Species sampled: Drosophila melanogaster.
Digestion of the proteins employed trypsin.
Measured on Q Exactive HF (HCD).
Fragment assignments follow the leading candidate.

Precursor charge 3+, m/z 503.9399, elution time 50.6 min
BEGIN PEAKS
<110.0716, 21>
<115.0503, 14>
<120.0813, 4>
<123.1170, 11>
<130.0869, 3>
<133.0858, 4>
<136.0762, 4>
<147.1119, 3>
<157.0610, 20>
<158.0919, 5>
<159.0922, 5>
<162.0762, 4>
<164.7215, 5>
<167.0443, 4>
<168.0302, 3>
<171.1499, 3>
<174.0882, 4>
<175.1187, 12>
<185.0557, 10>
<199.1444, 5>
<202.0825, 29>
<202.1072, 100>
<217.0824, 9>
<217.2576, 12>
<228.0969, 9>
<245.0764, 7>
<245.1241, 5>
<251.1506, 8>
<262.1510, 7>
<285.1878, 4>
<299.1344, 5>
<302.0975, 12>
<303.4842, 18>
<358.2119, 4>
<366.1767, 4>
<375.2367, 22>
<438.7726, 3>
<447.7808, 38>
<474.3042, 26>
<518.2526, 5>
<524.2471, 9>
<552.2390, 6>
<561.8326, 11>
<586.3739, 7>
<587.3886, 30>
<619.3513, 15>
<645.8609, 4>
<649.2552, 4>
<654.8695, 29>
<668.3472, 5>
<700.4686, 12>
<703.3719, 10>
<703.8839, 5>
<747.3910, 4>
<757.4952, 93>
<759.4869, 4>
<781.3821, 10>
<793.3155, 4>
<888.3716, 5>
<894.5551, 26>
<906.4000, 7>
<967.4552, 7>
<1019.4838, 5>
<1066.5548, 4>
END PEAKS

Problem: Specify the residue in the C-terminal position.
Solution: Residue: arginine (R).

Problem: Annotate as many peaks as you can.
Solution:
* 175.1187 = y_1
* 262.1510 = y_2
* 375.2367 = y_3
* 474.3042 = y_4
* 587.3886 = y_5
* 700.4686 = y_6
* 757.4952 = y_7
* 894.5551 = y_8
* 447.7808 = y_8^2+
* 561.8326 = y_10^2+
* 619.3513 = y_11^2+
* 654.8695 = y_12^2+
* 202.0825 = b_2
* 668.3472 = b_13^2+
* 158.0919 = y_1-NH3
* 358.2119 = y_3-NH3
* 438.7726 = y_8-H2O^2+
* 645.8609 = y_12-H2O^2+
* 703.3719 = y_13-NH3^2+
* 185.0557 = b_2-NH3
* 793.3155 = b_8-NH3
* 906.4000 = b_9-NH3
* 1019.4838 = b_10-NH3
* 174.0882 = a_2
* 245.1241 = a_3
* 251.1506 = internal LH
* 302.0975 = internal ADD
* 366.1767 = internal DLH
* 110.0716 = immonium H

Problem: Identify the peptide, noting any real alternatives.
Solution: SNADDLHGLLVLSR
Certainty: confident

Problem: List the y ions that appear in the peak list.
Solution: y1, y2, y3, y4, y5, y6, y7, y8, y10, y11 and y12.

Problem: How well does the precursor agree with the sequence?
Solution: Referenced to the computed m/z of 503.9388, the error is +2.1 ppm.

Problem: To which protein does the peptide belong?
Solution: Mini-chromosome maintenance complex-binding protein (CG3430, Q9VM60), residues 550 to 563.

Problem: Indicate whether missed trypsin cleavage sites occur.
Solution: There are none.